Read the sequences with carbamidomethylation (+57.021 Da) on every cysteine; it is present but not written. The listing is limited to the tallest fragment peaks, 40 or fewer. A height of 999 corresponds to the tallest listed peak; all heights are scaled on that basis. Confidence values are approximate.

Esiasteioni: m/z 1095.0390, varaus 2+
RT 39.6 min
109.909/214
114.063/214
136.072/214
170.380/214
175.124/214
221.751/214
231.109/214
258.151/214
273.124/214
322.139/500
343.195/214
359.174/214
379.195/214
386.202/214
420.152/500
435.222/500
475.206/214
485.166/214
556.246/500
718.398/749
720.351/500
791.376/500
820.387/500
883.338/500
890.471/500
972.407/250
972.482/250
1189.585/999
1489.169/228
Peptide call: SAYVTTTEFLDAVADSVANSK
Certainty: 0.90
Other candidates: none in contention
Mods: none
Molecular formula: C95H149N23O36
Calculated mass: 2188.0536 Da
Precursor mass error: +4.5 ppm
Intensity explained: 34%
Bond coverage: 5 of 20
Precursor neutral mass: 2188.063 Da
Peak annotations:
109.909/214 (unknown)
114.063/214 (unknown)
136.072/214 (unknown)
170.380/214 (unknown)
175.124/214 (unknown)
221.751/214 (unknown)
231.109/214 (unknown)
258.151/214 (unknown)
273.124/214 (unknown)
322.139/500 (b3)
343.195/214 (unknown)
359.174/214 (unknown)
379.195/214 (unknown)
386.202/214 (unknown)
420.152/500 (unknown)
435.222/500 (int AYVT)
475.206/214 (unknown)
485.166/214 (unknown)
556.246/500 (unknown)
718.398/749 (unknown)
720.351/500 (y7)
791.376/500 (y8)
820.387/500 (unknown)
883.338/500 (unknown)
890.471/500 (y9)
972.407/250 (unknown)
972.482/250 (unknown)
1189.585/999 (y12)
1489.169/228 (unknown)

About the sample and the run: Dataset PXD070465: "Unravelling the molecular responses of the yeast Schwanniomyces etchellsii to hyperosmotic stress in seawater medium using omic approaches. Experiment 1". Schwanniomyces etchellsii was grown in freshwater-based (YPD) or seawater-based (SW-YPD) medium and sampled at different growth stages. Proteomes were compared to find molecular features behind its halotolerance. Experimental condition: organism: Schwanniomyces etchellsii; strain: CECT 11406; material: yeast cells. Digestion of the proteins employed trypsin. Instrument = TripleTOF 6600+.